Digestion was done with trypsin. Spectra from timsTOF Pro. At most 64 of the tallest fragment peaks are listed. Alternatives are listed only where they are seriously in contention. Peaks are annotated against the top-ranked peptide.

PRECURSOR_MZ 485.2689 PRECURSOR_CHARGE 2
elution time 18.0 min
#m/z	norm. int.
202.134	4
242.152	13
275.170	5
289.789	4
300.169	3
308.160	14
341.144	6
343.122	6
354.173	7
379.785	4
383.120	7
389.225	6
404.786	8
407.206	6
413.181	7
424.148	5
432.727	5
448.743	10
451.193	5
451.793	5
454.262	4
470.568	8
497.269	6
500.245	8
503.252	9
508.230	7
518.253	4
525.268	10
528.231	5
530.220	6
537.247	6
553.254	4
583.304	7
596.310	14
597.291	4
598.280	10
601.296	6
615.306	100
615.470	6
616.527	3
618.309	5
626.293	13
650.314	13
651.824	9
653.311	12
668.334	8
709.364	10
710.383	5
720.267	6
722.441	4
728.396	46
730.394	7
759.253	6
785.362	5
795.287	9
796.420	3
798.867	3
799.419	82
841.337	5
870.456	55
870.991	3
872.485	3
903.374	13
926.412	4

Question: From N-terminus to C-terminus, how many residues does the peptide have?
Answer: Length: 10 residues.

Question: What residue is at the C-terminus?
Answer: K, lysine.

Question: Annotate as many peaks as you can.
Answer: b3 (242.152); y3 (275.170); y6²⁺ (308.160); int(PEN) (341.144); y5-H2O (500.245); y5 (518.253); y6-H2O (597.291); y6-NH3 (598.280); y6 (615.306); y7-H2O (710.383); y7 (728.396); y8 (799.419); y9 (870.456)

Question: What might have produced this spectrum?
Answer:
1. VAALPENAGK (prob. 0.99)

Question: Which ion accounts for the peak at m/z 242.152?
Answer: m/z 242.152, ion b3, the first 3 residues (VAA), charge 1+.

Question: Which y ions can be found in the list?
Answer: y3, y5, y6, y7, y8 and y9.

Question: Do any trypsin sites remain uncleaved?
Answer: No site was missed.

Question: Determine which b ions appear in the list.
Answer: b3.